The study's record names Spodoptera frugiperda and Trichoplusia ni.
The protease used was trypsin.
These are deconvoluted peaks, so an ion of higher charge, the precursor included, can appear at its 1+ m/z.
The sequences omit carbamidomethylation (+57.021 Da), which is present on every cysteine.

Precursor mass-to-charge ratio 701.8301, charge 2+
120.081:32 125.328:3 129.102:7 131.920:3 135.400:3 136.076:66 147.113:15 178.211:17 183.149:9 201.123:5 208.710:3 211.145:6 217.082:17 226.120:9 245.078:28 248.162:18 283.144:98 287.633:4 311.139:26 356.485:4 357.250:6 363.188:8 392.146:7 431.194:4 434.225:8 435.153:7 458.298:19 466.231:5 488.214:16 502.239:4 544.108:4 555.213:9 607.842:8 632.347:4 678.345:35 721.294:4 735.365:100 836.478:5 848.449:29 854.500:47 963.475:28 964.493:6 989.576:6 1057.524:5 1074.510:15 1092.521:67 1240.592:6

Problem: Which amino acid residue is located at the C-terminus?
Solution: K, that is, lysine.

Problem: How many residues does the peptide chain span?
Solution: It contains 12 residues.

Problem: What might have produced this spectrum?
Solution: YFEDIGPFADTK, probability 99%

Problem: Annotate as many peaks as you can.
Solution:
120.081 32 imm F
125.328 3 ?
129.102 7 y1-H2O
131.920 3 ?
135.400 3 ?
136.076 66 imm Y
147.113 15 y1
178.211 17 ?
183.149 9 ?
201.123 5 ?
208.710 3 ?
211.145 6 ?
217.082 17 int DT
226.120 9 ?
245.078 28 int ED
248.162 18 y2
283.144 98 a2
287.633 4 ?
311.139 26 b2
356.485 4 ?
357.250 6 ?
363.188 8 y3
392.146 7 int FED
431.194 4 int PFAD
434.225 8 y4
435.153 7 ?
458.298 19 ?
466.231 5 ?
488.214 16 ?
502.239 4 ?
544.108 4 ?
555.213 9 b4
607.842 8 ?
632.347 4 ?
678.345 35 y6
721.294 4 ?
735.365 100 y7
836.478 5 ?
848.449 29 y8
854.500 47 ?
963.475 28 y9
964.493 6 ?
989.576 6 ?
1057.524 5 ?
1074.510 15 y10-H2O
1092.521 67 y10
1240.592 6 ?